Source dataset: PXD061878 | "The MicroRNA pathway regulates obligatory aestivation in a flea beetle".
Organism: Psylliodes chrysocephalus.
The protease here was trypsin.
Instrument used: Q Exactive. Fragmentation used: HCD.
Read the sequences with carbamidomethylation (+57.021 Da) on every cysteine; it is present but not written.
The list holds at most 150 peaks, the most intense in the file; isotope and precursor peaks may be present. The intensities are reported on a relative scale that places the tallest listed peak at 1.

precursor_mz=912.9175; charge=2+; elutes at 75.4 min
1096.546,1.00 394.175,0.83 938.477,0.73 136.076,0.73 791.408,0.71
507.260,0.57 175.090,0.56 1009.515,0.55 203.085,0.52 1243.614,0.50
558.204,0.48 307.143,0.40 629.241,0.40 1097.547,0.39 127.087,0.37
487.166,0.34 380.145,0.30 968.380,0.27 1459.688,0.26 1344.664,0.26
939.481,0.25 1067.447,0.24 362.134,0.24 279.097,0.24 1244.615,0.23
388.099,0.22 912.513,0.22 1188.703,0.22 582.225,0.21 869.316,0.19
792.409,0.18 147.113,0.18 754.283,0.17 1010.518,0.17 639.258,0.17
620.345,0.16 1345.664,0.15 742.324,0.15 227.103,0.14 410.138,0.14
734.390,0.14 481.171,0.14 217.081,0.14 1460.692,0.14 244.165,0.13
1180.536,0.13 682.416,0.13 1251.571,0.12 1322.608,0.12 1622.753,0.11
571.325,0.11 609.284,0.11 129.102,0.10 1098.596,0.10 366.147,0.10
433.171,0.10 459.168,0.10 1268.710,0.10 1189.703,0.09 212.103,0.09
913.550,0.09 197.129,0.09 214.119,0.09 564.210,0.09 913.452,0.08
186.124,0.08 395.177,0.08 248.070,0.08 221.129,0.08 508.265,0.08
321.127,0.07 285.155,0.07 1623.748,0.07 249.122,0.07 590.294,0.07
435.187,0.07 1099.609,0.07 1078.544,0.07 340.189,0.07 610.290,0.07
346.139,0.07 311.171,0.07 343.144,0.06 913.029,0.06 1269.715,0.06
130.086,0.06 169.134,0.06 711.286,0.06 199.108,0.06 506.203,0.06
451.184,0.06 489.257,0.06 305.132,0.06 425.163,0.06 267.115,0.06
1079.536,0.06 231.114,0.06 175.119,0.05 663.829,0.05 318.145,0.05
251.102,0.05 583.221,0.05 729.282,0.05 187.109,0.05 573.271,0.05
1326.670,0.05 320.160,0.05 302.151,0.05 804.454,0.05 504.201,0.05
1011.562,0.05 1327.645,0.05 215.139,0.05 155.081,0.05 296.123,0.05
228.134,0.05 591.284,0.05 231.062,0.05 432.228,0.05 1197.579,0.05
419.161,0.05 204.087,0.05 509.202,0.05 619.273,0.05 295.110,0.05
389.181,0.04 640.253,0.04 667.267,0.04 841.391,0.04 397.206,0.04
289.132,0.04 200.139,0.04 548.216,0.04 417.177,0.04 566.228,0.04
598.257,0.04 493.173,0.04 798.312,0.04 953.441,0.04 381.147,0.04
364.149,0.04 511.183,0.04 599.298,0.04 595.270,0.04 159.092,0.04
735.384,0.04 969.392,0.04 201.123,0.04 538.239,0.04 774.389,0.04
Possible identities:
* AMYDTFSAFGNILSCK (confidence 0.99)
Mods: only the fixed ones | Precursor error: -1.0 ppm | Intensity explained: 61% | Cleavages seen: 14 of 15 | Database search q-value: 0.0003 | Measured neutral mass: 1823.820 Da
Fragment ions:
129.10 → y1-H2O
130.09 → y1-NH3
136.08 → imm(Y)
147.11 → y1
175.09 → a2
200.14 → internal NI-CO
201.12 → internal LS
203.09 → b2
204.09 → b2 iso1
217.08 → internal DT
221.13 → internal TF-CO
228.13 → internal NI
231.11 → internal TF-H2O
248.07 → internal SC
249.12 → internal TF
251.10 → internal YD-CO
267.12 → internal MY-CO
279.10 → internal YD
285.16 → internal GNI
289.13 → y2-H2O
295.11 → internal MY
307.14 → y2
346.14 → internal DTF-H2O
362.13 → internal YDT-H2O
364.15 → internal DTF
366.15 → b3
380.15 → internal YDT
381.15 → internal YDT iso1
394.18 → y3
395.18 → y3 iso1
410.14 → internal MYD
451.18 → internal DTFS
481.17 → b4
507.26 → y4
508.27 → y4 iso1
511.18 → internal MYDT
564.21 → b5-H2O
582.23 → b5
620.35 → y5
663.83 → y12-H2O(2+)
711.29 → b6-H2O
734.39 → y6
774.39 → y7-NH3
791.41 → y7
792.41 → y7 iso1
798.31 → b7-H2O
938.48 → y8
939.48 → y8 iso1
1009.52 → y9
1010.52 → y9 iso1
1078.54 → y10-H2O
1096.55 → y10
1097.55 → y10 iso1
1243.61 → y11
1244.62 → y11 iso1
1327.65 → y12-NH3
1344.66 → y12
1345.66 → y12 iso1
1459.69 → y13
1460.69 → y13 iso1
1622.75 → y14
1623.75 → y14 iso1